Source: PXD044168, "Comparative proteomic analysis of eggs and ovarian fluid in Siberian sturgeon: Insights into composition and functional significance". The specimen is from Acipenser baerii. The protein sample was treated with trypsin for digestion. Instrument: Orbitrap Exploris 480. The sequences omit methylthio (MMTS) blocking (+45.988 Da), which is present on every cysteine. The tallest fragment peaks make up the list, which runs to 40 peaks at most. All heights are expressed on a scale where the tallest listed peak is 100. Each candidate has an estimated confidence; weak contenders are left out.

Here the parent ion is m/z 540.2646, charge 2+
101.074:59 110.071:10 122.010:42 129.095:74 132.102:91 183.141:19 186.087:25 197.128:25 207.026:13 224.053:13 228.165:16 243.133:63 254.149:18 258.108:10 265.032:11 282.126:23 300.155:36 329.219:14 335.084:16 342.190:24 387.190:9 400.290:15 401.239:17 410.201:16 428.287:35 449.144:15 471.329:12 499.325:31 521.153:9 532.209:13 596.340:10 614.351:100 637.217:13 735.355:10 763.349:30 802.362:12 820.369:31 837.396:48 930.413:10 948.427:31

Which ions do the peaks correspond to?
y1 132.102
GQ internal 186.087
CG internal 207.026
y2-17 243.133
DC internal 265.032
y3-17 300.155
b3 329.219
CGQ internal 335.084
TVAD internal 387.190
a4 400.290
b4 428.287
a5 471.329
b5 499.325
b6-18 596.340
b6 614.351
a7 735.355
b7 763.349
b8-18 802.362
b8 820.369
b9-18 930.413
b9 948.427

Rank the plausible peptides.
KVTVADCGQL
Posterior probability: 99%

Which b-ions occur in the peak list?
b3, b4, b5, b6, b7, b8 and b9.

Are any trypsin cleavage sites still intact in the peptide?
1, C-terminal to K1.

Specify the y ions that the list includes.
y1.

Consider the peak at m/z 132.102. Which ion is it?
You are looking at y1 at m/z 132.102, which corresponds to the last residue (L), charge 1+.